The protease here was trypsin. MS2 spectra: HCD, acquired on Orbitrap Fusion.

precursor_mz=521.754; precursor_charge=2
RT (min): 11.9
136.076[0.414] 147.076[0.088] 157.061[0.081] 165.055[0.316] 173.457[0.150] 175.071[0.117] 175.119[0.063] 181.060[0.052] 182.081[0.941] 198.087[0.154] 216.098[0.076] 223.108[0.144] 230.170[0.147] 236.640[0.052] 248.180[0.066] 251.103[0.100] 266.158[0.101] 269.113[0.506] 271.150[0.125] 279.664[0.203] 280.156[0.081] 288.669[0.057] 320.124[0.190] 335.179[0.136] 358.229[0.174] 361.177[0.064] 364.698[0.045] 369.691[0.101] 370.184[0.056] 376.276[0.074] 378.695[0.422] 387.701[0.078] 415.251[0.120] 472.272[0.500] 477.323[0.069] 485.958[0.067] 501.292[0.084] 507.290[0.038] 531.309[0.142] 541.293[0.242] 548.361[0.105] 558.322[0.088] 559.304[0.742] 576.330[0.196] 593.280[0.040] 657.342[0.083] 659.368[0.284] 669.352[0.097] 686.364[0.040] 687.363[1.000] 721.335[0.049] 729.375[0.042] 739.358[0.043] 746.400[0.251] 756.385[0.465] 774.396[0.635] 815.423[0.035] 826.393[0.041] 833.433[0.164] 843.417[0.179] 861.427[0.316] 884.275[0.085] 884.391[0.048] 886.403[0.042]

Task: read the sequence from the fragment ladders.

The precursor's neutral mass is 1041.493 Da, given m/z 521.754 and charge 2+.

Take a proton (1.007) as the start and read the b series from the N-terminus:
b1 358.229: +357.222 = Q with the terminal +229.16
b2 415.251: +57.022 = G
b3 472.272: +57.021 = G
b4 559.304: +87.032 = S
b5 687.363: +128.059 = Q
b6 774.396: +87.033 = S
b7 861.427: +87.031 = S
Taking water and the last b ion from MH+ leaves 163.06 = Y

Match = [TMT6plex]-QGGSQSSY, mass (calc.) = 1041.493 Da.

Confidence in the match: confident, 99%
Marked peaks:
687.363,b(5)
182.081,y(1)
559.304,b(4)
774.396,b(6)
269.113,y(2)
472.272,b(3)
756.385,b(6)-H2O
136.076,Imm-Y
861.427,b(7)
659.368,a(5)
746.400,a(6)
541.293,b(4)-H2O
843.417,b(7)-H2O
358.229,b(1)
833.433,a(7)
198.087,int SQ-H2O
230.170,whole tag
531.309,a(4)
415.251,b(2)
175.071,int SS
251.103,y(2)-H2O
669.352,b(5)-H2O
147.076,int SS-CO
157.061,int SS-H2O
216.098,int SQ